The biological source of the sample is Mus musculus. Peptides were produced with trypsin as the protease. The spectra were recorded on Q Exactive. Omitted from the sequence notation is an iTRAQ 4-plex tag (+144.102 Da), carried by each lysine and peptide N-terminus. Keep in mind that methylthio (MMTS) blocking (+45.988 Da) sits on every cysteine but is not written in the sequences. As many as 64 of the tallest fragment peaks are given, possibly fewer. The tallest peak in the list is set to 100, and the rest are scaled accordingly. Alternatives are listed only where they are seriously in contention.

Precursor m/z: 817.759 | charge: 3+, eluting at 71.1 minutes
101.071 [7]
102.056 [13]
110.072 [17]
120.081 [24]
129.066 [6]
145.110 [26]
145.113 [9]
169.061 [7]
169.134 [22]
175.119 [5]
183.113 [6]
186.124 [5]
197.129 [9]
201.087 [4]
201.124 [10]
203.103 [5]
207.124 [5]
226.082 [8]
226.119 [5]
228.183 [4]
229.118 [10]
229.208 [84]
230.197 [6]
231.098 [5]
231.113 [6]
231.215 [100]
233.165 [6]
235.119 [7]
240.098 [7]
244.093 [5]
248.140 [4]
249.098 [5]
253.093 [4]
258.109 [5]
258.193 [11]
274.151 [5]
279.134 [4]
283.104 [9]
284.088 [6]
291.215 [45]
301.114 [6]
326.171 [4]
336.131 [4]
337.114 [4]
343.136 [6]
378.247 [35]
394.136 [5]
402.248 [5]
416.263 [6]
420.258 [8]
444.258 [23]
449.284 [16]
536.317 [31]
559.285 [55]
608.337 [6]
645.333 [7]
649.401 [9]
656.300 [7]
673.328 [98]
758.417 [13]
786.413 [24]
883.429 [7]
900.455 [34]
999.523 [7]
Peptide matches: {"LGEDNINVVEGNEQFISASK": "99%"}
Modifications: only the fixed ones
Calculated monoisotopic mass: 2450.2533 Da
Precursor neutral mass: 2450.255 Da
Explained peaks: {"291.215": "y1 +K", "378.247": "y2 +S", "449.284": "y3 +A", "536.317": "y4 +S", "649.401": "y5 +I", "258.193": "b1 +L", "444.258": "b3 +GE", "559.285": "b4 +D", "673.328": "b5 +N", "786.413": "b6 +I", "900.455": "b7 +N", "999.523": "b8 +V", "656.300": "b5-NH3", "883.429": "b7-NH3", "230.197": "a1", "416.263": "a3", "645.333": "a5", "758.417": "a6", "183.113": "int IS-H2O", "201.124": "int IS", "226.082": "int NE-H2O", "229.118": "int VE", "240.098": "int EQ-H2O", "244.093": "int NE", "258.109": "int EQ", "283.104": "int EGN-H2O", "301.114": "int EGN", "101.071": "immonium Q", "102.056": "immonium E", "120.081": "immonium F", "145.110": "whole tag"}